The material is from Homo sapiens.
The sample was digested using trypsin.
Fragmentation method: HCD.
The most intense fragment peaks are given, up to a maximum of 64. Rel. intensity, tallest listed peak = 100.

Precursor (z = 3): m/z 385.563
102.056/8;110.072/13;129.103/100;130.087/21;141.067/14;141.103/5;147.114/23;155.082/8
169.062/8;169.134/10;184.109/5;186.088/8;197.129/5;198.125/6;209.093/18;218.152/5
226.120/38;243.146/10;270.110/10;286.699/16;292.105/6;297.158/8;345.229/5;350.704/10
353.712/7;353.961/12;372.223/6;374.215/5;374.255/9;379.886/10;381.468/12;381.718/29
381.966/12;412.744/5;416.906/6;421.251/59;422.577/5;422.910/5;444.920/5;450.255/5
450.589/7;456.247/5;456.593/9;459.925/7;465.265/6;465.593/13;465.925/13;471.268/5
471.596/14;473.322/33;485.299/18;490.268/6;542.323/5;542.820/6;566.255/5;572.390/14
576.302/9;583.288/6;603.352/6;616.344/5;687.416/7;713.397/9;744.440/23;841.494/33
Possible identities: {"ANKPGDVVRAK": "99%"}
Molecular formula: C49H87N17O15
Theoretical neutral mass: 1153.6568 Da
Explained intensity: 59%
Backbone bonds with an ion: 10 of 10
Protein: Cytosol aminopeptidase (LAP3, P28838)
Location: 343-353
Protein's organism: Homo sapiens
Measured neutral mass: 1153.667 Da
Order not fixed by the main ion series: none
Labelled peaks:
102.056/8 [n/a];110.072/13 [n/a];129.103/100 [y_1-H2O+];130.087/21 [y_1-NH3+];141.067/14 [n/a];141.103/5 [n/a];147.114/23 [y_1+];155.082/8 [internal PG]
169.062/8 [b_2-NH3+];169.134/10 [n/a];184.109/5 [n/a];186.088/8 [b_2+];197.129/5 [n/a];198.125/6 [n/a];209.093/18 [n/a];218.152/5 [y_2+]
226.120/38 [b_5-NH3++];243.146/10 [internal NK];270.110/10 [internal PGD];286.699/16 [y_5++];292.105/6 [n/a];297.158/8 [b_3-NH3+];345.229/5 [n/a];350.704/10 [n/a]
353.712/7 [n/a];353.961/12 [n/a];372.223/6 [n/a];374.215/5 [n/a];374.255/9 [y_3+];379.886/10 [parent-NH3+++];381.468/12 [n/a];381.718/29 [n/a]
381.966/12 [n/a];412.744/5 [n/a];416.906/6 [n/a];421.251/59 [y_8++];422.577/5 [n/a];422.910/5 [n/a];444.920/5 [n/a];450.255/5 [n/a]
450.589/7 [n/a];456.247/5 [n/a];456.593/9 [n/a];459.925/7 [n/a];465.265/6 [n/a];465.593/13 [n/a];465.925/13 [n/a];471.268/5 [n/a]
471.596/14 [n/a];473.322/33 [y_4+];485.299/18 [y_9++];490.268/6 [n/a];542.323/5 [y_10++];542.820/6 [y_10++ isotope];566.255/5 [b_6-NH3+];572.390/14 [y_5+]
576.302/9 [n/a];583.288/6 [b_6+];603.352/6 [n/a];616.344/5 [n/a];687.416/7 [y_6+];713.397/9 [n/a];744.440/23 [y_7+];841.494/33 [y_8+]